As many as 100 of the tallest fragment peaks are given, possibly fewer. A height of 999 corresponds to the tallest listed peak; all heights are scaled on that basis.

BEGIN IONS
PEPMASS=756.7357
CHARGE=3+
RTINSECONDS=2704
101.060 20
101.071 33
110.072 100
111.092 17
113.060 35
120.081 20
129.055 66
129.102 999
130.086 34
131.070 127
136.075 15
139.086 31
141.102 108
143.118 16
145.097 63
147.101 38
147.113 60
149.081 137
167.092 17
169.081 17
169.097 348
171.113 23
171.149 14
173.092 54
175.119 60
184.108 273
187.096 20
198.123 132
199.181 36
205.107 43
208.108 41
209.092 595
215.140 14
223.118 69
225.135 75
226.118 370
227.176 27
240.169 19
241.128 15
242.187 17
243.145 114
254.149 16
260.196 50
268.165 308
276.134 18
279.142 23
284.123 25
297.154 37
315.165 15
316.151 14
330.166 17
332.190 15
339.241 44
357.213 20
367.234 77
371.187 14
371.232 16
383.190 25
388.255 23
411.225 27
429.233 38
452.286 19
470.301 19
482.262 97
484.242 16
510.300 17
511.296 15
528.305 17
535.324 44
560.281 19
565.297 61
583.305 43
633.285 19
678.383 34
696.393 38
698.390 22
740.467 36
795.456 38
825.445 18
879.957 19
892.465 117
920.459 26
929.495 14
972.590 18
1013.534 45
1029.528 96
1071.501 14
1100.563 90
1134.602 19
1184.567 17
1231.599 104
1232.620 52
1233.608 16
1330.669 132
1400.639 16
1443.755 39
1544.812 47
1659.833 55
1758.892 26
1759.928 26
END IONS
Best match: NKPAVVDTIVMAHHGYFQLK, 99%
Mods: none; Elemental formula: C104H162N28O27S; Mass error: -1.4 ppm; Intensity explained: 51%; Source protein: UDP-glucose:glycoprotein glucosyltransferase 2 (UGGT2, Q9NYU1); Residues: 1116-1135; Order taken from the database: N1-K2, P3-A4, H14-G15
What each peak is: immonium Q (101.07), immonium H (110.07), immonium F (120.08), y1-H2O (129.10), y1-NH3 (130.09), immonium Y (136.08), y1 (147.11), b2-H2O (225.14), b2-NH3 (226.12), y2-H2O (242.19), b2 (243.15), y2 (260.20), y4^2 (268.17), internal-VDT (316.15), internal-DTI (330.17), internal-PAVV (367.23), y3-NH3 (371.23), y3 (388.26), internal-VDTI (429.23), internal-PAVVD (482.26), b5 (510.30), y4 (535.32), internal-PAVVDT (583.31), y5 (698.39), b8 (825.45), y15^2 (879.96), y7 (892.47), y16^2 (929.50), y18^2 (1013.53), y8 (1029.53), y9 (1100.56), precursor^2 (1134.60), y10 (1231.60), y11 (1330.67), y12 (1443.76), y13 (1544.81), y14 (1659.83), y15 (1758.89)

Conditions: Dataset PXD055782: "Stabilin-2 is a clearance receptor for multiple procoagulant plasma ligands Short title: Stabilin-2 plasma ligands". Sample: Homo sapiens. Enzymatic digestion was performed using trypsin. The fragmentation method was HCD, and the measurements were made on Q Exactive.